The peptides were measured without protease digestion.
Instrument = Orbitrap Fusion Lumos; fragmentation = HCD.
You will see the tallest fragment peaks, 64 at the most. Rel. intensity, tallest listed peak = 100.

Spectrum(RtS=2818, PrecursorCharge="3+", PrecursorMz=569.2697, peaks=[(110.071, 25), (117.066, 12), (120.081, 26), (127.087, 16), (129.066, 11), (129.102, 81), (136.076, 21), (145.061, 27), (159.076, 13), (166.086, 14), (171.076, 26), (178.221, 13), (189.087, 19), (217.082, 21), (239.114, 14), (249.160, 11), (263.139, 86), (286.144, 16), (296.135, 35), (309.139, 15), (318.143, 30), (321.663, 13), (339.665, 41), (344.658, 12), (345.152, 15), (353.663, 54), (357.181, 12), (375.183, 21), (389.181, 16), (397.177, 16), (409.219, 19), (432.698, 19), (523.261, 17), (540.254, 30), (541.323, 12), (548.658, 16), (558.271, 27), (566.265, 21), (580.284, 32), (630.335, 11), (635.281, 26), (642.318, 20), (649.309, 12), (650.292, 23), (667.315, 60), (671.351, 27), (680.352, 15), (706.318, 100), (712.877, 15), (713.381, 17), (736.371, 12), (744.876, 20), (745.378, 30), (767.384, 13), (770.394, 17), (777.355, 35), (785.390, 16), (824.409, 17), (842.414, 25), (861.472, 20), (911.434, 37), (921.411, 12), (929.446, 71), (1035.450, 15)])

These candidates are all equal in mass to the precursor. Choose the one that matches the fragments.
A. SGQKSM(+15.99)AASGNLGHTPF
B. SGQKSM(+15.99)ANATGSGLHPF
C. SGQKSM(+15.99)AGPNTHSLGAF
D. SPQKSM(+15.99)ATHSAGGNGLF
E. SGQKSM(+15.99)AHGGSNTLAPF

A, namely SGQKSM(+15.99)AASGNLGHTPF.

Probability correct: 0.99
Assigned peaks: H immonium at 110.071 | a2 at 117.066 | F immonium at 120.081 | b2 at 145.061 | internal AS at 159.076 | y1 at 166.086 | internal HT at 239.114 | y2 at 263.139 | internal GHT at 296.135 | b6-H2O²⁺ at 309.139 | b6²⁺ at 318.143 | b7-H2O²⁺ at 344.658 | b7-NH3²⁺ at 345.152 | b7²⁺ at 353.663 | b8²⁺ at 389.181 | internal LGHT at 409.219 | b9²⁺ at 432.698 | y5-H2O at 540.254 | y5 at 558.271 | b6 at 635.281 | b7-CH4SO at 642.318 | y6 at 671.351 | b7 at 706.318 | y7-H2O at 767.384 | b8 at 777.355 | y7 at 785.390 | y8-H2O at 824.409 | y8 at 842.414 | y9-H2O at 911.434 | b10 at 921.411 | y9 at 929.446 | b11 at 1035.450